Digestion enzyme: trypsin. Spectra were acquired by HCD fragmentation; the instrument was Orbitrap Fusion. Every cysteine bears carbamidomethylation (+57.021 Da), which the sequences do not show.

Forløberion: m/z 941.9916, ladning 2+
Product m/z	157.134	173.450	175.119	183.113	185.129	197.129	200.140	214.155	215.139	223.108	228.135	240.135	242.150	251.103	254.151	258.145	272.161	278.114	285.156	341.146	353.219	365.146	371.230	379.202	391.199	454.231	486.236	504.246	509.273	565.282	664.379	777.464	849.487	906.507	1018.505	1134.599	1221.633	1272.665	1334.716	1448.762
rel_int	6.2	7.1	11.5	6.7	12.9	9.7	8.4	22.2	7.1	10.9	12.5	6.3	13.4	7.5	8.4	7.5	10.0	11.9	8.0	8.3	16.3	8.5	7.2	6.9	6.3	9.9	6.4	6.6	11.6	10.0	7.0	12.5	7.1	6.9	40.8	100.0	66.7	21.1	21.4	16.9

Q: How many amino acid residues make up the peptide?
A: Its length is 16 residues.

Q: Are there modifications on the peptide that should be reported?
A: No modification to report.

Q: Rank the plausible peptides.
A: LASYNLSPMELYNIVR (99%)

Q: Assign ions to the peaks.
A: a(2) (157.134); y(1) (175.119); b(2) (185.129); int NL-CO (200.140); int SY-CO (223.108); int NL (228.135); int SY (251.103); b(3)-H2O (254.151); b(3) (272.161); int YN (278.114); int SYN (365.146); int YNL (391.199); y(5) (664.379); y(6) (777.464); y(7) (906.507); y(9) (1134.599); y(10) (1221.633); y(11) (1334.716); y(12) (1448.762)

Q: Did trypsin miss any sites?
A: No missed cleavages.

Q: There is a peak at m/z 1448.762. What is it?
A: m/z 1448.762 is due to y(12), that is, the last 12 residues (NLSPMELYNIVR), charge 1+.

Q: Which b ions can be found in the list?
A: b2 and b3.

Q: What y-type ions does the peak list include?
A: y1, y5, y6, y7, y9, y10, y11 and y12.